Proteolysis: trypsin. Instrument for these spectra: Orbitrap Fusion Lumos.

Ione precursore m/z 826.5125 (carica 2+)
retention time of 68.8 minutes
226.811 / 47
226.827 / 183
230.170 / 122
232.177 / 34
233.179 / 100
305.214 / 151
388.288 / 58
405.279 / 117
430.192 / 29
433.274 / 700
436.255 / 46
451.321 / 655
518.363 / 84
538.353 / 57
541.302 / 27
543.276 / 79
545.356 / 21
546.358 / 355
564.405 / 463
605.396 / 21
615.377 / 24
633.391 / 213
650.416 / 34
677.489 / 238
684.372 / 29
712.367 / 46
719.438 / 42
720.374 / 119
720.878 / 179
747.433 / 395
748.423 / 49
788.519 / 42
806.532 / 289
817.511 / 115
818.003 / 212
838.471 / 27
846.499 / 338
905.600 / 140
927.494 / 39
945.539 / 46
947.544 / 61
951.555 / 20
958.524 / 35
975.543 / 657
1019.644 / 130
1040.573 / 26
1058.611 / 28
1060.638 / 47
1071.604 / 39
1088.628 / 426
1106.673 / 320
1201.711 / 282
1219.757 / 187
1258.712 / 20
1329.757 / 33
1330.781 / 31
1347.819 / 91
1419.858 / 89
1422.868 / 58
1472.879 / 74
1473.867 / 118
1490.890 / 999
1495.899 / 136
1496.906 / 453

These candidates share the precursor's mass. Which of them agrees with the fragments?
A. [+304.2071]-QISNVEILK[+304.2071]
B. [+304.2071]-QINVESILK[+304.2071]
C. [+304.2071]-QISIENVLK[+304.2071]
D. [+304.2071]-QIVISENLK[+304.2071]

A; [+304.2071]-QISNVEILK[+304.2071]. b and y ions matched to peaks: 16 for A, 10 for B, 10 for C and 8 for D.

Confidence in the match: very high
Peak identities: 305.21 = cleaved tag; 405.28 = a1; 430.19 = internal SNVE; 433.27 = b1; 451.32 = y1; 518.36 = a2; 546.36 = b2; 564.41 = y2; 605.40 = a3; 615.38 = b3-H2O; 633.39 = b3; 677.49 = y3; 719.44 = a4; 747.43 = b4; 788.52 = y4-H2O; 806.53 = y4; 817.51 = prec-H2O²⁺; 818.00 = prec-NH3²⁺; 846.50 = b5; 905.60 = y5; 947.54 = a6; 958.52 = b6-NH3; 975.54 = b6; 1019.64 = y6; 1060.64 = a7; 1071.60 = b7-NH3; 1088.63 = b7; 1106.67 = y7; 1201.71 = b8; 1219.76 = y8